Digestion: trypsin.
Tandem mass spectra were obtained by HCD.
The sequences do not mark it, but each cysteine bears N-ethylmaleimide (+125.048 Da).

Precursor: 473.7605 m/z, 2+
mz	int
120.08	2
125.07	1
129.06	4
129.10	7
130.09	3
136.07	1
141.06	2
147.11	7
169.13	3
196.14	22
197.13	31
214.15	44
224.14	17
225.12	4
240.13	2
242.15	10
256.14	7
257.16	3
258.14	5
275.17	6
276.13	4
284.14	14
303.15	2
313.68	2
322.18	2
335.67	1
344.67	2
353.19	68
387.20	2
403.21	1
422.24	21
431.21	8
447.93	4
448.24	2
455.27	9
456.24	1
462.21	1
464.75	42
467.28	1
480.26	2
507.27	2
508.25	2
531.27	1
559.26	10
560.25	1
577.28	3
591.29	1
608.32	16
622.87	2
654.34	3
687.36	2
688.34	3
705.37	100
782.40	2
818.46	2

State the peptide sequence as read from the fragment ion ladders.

In neutral form, the 2+ precursor at m/z 473.7605 has a mass of 945.506 Da.

y ions read from the C-terminal end; the starting point is water plus a proton (19.018):
y1 147.11: +128.09 = K
y2 275.17: +128.06 = Q
y3 422.24: +147.07 = F
y4 608.32: +186.08 = W
y5 705.37: +97.05 = P
y6 818.46: +113.09 = L/I
How far from the last y ion to MH+? 128.05 = Q

The spectrum matches QLPWFQK, whose calculated mass is 945.507 Da. The steps do not tell L from I, so the letters chosen there are not shown by the ladders.

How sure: almost certain
Ions assigned: 147.11 y1 +K | 275.17 y2 +Q | 422.24 y3 +F | 608.32 y4 +W | 705.37 y5 +P | 353.19 y5^2 | 818.46 y6 +L | 242.15 b2 +QL | 129.10 y1-18 | 130.09 y1-17 | 257.16 y2-18 | 258.14 y2-17 | 591.29 y4-17 | 688.34 y5-17 | 344.67 y5-17^2 | 224.14 b2-18 | 225.12 b2-17 | 322.18 b3-17 | 507.27 b4-18 | 508.25 b4-17 | 654.34 b5-18 | 782.40 b6-18 | 214.15 a2 | 464.75 p-18^2 | 256.14 int(PW-28) | 276.13 int(FQ) | 284.14 int(PW) | 431.21 int(PWF) | 462.21 int(WFQ) | 559.26 int(PWFQ) | 120.08 immonium F